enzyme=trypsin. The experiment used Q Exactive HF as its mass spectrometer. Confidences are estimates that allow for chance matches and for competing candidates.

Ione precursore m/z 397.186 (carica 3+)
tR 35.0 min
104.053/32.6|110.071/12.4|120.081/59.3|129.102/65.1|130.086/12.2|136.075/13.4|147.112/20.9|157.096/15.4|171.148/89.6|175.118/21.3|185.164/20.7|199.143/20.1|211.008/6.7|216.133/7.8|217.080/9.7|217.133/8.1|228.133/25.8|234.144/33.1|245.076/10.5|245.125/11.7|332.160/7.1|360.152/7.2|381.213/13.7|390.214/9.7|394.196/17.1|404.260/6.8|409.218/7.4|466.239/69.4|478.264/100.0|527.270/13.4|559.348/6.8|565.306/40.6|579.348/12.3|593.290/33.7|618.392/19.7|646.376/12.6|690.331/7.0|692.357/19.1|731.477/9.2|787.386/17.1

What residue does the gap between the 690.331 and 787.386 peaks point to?
Spacing 97.055 -> proline (P), residue mass 97.053.

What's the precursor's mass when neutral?
1188.536 Da. Working: subtract the proton mass 1.00728 from the m/z, then multiply by 3.

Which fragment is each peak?
mz,ion
147.11,y1
390.21,y3
527.27,y4
690.33,y5
787.39,y6
394.20,y6++
129.10,y1-H2O
130.09,y1-NH3
104.05,imm M
110.07,imm H
136.08,imm Y

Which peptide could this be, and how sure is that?
MGVDPYHGWK
Certainty: high, 99%
Likely interfering peptide: VVDPFSK (2+, m/z 396.22): b2 199.14, y2 234.14, y3 381.21, y4 478.26, y5 593.29, y6 692.36